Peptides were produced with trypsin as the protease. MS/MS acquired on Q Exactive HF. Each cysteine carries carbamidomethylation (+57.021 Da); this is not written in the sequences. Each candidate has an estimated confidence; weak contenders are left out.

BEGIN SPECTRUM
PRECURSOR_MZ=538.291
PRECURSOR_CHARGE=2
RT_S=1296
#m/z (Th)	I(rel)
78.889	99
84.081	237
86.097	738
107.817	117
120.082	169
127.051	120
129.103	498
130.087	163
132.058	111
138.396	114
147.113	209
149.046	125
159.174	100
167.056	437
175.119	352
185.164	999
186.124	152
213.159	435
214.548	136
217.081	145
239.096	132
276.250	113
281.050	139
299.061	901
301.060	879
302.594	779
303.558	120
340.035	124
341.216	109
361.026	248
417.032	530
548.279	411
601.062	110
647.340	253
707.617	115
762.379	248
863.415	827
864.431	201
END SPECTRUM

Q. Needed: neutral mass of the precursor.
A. Evaluating 2 × (m/z − 1.00728) gives 1074.567 Da.

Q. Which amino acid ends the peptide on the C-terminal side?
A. The residue is arginine (R).

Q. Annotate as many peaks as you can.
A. 175.119 -> y1, 548.279 -> y5, 647.340 -> y6, 762.379 -> y7, 863.415 -> y8, 213.159 -> b2, 185.164 -> a2, 86.097 -> imm L/I

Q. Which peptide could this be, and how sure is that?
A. LVTDVTNASR - very high

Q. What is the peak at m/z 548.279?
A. The ion at m/z 548.279 is y5, corresponding to the last 5 residues (TNASR), charge 1+.